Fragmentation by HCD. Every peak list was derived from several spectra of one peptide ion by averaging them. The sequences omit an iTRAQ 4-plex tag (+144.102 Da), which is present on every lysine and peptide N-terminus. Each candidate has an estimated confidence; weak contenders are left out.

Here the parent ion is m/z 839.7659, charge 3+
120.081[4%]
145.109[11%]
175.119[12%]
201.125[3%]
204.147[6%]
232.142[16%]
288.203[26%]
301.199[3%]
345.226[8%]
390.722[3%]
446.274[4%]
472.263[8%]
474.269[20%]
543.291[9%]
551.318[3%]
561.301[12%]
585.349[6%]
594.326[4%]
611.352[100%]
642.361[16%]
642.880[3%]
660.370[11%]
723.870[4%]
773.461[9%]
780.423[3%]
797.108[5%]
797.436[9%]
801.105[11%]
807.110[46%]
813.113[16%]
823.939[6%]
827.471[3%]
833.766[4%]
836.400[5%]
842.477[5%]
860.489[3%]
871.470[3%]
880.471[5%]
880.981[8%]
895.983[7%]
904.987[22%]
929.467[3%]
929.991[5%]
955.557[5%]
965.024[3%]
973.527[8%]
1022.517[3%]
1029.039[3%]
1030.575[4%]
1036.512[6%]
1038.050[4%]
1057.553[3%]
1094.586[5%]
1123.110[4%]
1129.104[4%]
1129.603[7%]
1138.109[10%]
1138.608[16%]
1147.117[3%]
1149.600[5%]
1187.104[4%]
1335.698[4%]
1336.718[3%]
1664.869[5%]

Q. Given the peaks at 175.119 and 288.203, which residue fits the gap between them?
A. A gap of 113.084 fits leucine or isoleucine (L/I), residue mass 113.084.

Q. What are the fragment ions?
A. 145.109 intact tag | 175.119 y1 | 201.125 internal LS | 204.147 a1 | 232.142 b1 | 288.203 y2 | 345.226 b2 | 446.274 a3 | 474.269 b3 | 543.291 b4-H2O | 561.301 b4 | 594.326 y5-NH3 | 611.352 y5 | 660.370 b5 | 773.461 b6 | 780.423 y16-H3PO4++ | 807.110 prec-H3PO4+++ | 823.939 y17-H3PO4++ | 833.766 prec-H2O+++ | 842.477 b7-H2O | 860.489 b7 | 880.471 y18-H3PO4++ | 880.981 y18-H3PO4++ M+1 | 904.987 b18-H3PO4++ | 929.467 y18++ | 955.557 b8-H2O | 973.527 y20-H3PO4++ | 1022.517 y20++ | 1038.050 y21-H3PO4++ | 1094.586 y22-H3PO4++ | 1123.110 b22-H3PO4++

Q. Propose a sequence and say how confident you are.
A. SLESVLSLGPRPTGGGSS[Phospho]PPELR (0.90) or SLESVLSLGPRPTGGGS[Phospho]SPPELR (0.05)

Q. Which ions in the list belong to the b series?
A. b1, b2, b3, b4, b5, b6 and b7.

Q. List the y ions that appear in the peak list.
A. y1, y2, y5, y18 and y20.

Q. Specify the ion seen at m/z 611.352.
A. m/z 611.352, ion y5, the last 5 residues (PPELR), charge 1+.

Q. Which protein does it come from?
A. Non-receptor tyrosine-protein kinase TNK1 (Tnk1, Q99ML2), residues 498 to 520.